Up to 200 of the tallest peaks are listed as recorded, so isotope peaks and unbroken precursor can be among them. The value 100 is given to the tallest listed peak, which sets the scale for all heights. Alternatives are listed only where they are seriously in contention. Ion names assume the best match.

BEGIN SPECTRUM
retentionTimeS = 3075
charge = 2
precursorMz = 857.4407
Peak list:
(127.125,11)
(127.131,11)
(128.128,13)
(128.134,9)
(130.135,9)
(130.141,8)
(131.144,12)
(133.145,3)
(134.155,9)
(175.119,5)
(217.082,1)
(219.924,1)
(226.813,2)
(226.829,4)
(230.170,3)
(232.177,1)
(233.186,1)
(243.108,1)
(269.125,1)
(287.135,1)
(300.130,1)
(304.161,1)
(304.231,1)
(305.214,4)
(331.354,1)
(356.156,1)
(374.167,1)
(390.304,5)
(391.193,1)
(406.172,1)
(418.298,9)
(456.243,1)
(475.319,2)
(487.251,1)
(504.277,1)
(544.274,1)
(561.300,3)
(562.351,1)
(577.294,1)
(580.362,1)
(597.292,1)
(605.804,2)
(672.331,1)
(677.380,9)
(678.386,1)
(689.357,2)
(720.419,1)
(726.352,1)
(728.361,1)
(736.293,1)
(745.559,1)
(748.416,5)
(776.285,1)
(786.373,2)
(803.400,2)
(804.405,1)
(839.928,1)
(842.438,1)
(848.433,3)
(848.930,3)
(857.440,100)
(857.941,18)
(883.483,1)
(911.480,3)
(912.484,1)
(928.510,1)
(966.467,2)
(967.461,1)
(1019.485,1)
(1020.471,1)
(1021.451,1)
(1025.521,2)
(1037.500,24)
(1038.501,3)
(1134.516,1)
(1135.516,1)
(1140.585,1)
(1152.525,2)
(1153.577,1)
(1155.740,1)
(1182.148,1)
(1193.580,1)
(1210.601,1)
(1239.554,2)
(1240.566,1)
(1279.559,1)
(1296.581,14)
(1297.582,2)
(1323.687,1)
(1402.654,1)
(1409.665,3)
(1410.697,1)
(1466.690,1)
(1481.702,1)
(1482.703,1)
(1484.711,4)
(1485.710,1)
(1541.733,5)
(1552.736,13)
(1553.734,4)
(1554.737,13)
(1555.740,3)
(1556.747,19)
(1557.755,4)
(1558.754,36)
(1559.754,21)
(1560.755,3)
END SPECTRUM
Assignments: 127.125 -> reporter, 127.131 -> reporter, 128.128 -> reporter, 128.134 -> reporter, 130.135 -> reporter, 130.141 -> reporter, 131.144 -> reporter, 133.145 -> reporter, 134.155 -> reporter, 175.119 -> y1, 217.082 -> internal SE, 243.108 -> internal NQ, 287.135 -> y2-NH3, 300.130 -> internal NQG, 304.161 -> y2, 305.214 -> whole tag, 374.167 -> y3-NH3, 390.304 -> a1, 391.193 -> y3, 406.172 -> internal YNQ, 418.298 -> b1, 475.319 -> b2, 487.251 -> y4-NH3, 504.277 -> y4, 544.274 -> y5-NH3, 561.300 -> y5, 562.351 -> b3, 672.331 -> y6-NH3, 677.380 -> b4, 678.386 -> b4+i, 689.357 -> y6, 720.419 -> a5, 748.416 -> b5, 786.373 -> y7-NH3, 803.400 -> y7, 804.405 -> y7+i, 848.433 -> precursor-H2O²⁺, 848.930 -> precursor-H2O²⁺+i, 857.440 -> precursor²⁺, 857.941 -> precursor²⁺+i, 883.483 -> a6, 911.480 -> b6, 912.484 -> b6+i, 966.467 -> y8, 1019.485 -> y9-H2O, 1020.471 -> y9-NH3, 1025.521 -> b7, 1037.500 -> y9, 1038.501 -> y9+i, 1134.516 -> y10-H2O, 1152.525 -> y10, 1153.577 -> b8, 1193.580 -> b9-NH3, 1210.601 -> b9, 1239.554 -> y11, 1240.566 -> y11+i, 1279.559 -> y12-NH3, 1296.581 -> y12, 1297.582 -> y12+i, 1323.687 -> b10
Match: [+304.2071]-IGSDAYNQGLSER, probability 99%
Modifications: a TMTpro tag on the N-terminus
Elemental formula: C66[13C]7H117N19[15N]2O26
Matched intensity: 68%
Bond coverage: 12 of 12
Precursor neutral mass: 1712.867 Da

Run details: The digestion used trypsin. Acquired on Orbitrap Fusion Lumos.